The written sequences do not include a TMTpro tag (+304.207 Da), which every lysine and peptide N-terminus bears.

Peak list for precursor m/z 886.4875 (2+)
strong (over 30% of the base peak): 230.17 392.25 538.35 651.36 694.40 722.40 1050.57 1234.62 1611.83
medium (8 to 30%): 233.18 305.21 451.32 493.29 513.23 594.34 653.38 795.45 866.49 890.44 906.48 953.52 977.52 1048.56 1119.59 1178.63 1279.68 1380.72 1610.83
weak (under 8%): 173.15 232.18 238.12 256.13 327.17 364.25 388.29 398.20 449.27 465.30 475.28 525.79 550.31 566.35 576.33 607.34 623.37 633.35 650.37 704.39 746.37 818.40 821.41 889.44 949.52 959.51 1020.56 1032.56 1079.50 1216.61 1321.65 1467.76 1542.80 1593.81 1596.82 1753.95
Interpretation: STTGAPSAAADSK - 99%
PTMs: only the fixed ones; Chemical formula: C62[13C]14H128N16[15N]4O27; Calculated mass: 1770.9609 Da; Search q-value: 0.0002; Source protein: E3 ubiquitin-protein ligase HECTD1 (Hectd1, Q69ZR2); Position in protein: 259-271; Stretches of unproven order: none
Explained peaks: int APS-H2O 238.12, int APS 256.13, tag ion 305.21, int TGAP 327.17, a1 364.25, b1 392.25, int PSAAA 398.20, y1 451.32, a2 465.30, b2-H2O 475.28, b2 493.29, int PSAAAD 513.23, y8^2 525.79, y2 538.35, a3 566.35, b3-H2O 576.33, b3 594.34, a4 623.37, b4-H2O 633.35, b4 651.36, y3 653.38, a5 694.40, b5-H2O 704.39, b5 722.40, y5 795.45, y6 866.49, b7 906.48, a8 949.52, y7 953.52, b8-H2O 959.51, b8 977.52, a9 1020.56, y8-H2O 1032.56, b9 1048.56, y8 1050.57, b10 1119.59, y10 1178.63, b11-H2O 1216.61, b11 1234.62, y11 1279.68, b12 1321.65, y12 1380.72

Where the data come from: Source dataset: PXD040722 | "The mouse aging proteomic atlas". The biological material was derived from Mus musculus. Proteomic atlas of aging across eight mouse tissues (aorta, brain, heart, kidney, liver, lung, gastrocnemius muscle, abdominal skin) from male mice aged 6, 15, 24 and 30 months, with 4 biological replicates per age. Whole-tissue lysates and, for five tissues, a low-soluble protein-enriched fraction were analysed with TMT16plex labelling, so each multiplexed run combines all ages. The sample: strain: C57BL/6J; genotype: wild type; mixed in run: ages 6, 15, 24 and 30 months. The protein sample was treated with trypsin for digestion. Mass spectrometer: Orbitrap Fusion Lumos.